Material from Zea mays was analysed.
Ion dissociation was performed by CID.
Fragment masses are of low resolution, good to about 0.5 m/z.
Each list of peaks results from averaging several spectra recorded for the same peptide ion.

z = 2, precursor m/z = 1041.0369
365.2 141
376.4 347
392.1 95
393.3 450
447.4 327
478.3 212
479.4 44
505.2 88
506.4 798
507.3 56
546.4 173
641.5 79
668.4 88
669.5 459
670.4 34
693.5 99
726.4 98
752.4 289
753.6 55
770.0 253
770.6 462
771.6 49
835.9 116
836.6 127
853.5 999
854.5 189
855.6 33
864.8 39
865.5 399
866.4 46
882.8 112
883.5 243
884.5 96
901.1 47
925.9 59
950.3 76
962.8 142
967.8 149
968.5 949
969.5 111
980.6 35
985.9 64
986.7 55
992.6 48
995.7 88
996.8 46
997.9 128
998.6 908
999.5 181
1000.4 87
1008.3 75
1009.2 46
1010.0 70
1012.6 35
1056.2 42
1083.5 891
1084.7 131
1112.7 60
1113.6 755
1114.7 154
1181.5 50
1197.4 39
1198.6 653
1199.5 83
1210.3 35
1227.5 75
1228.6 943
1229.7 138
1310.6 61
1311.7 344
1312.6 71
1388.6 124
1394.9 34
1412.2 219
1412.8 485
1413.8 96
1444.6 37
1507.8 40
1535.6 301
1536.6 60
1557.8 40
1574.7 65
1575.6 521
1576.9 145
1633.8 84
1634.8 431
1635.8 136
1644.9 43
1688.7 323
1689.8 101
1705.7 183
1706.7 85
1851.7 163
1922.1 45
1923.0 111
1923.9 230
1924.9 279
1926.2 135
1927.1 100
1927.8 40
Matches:
* (tmt)-YIYTIDDDC(cam)FVAK(tmt): 0.99
Calculated mass: 2080.0593 Da
Intensity explained: 76%
Bonds covered: 12 of 12
Protein match: Probable UDP-arabinopyranose mutase 1 (UPTG, P80607)
Order not shown by the fragments: none
Identified fragments: {"365.2": "a1", "376.4": "y1", "393.3": "b1", "447.4": "y2", "478.3": "a2", "506.4": "b2", "507.3": "b2 iso1", "546.4": "y3", "641.5": "a3", "669.5": "b3", "670.4": "b3 iso1", "693.5": "y4", "752.4": "b4-H2O", "770.6": "b4", "771.6": "b4 iso1", "853.5": "y5", "854.5": "y5 iso1", "865.5": "b5-H2O", "866.4": "b5-H2O iso1", "883.5": "b5", "884.5": "b5 iso1", "968.5": "y6", "969.5": "y6 iso1", "980.6": "b6-H2O", "998.6": "b6", "999.5": "b6 iso1", "1083.5": "y7", "1084.7": "y7 iso1", "1113.6": "b7", "1114.7": "b7 iso1", "1181.5": "y8-NH3", "1198.6": "y8", "1199.5": "y8 iso1", "1228.6": "b8", "1229.7": "b8 iso1", "1311.7": "y9", "1312.6": "y9 iso1", "1388.6": "b9", "1412.8": "y10", "1413.8": "y10 iso1", "1557.8": "y11-H2O", "1575.6": "y11", "1634.8": "b11", "1635.8": "b11 iso1", "1688.7": "y12", "1689.8": "y12 iso1", "1705.7": "b12", "1706.7": "b12 iso1"}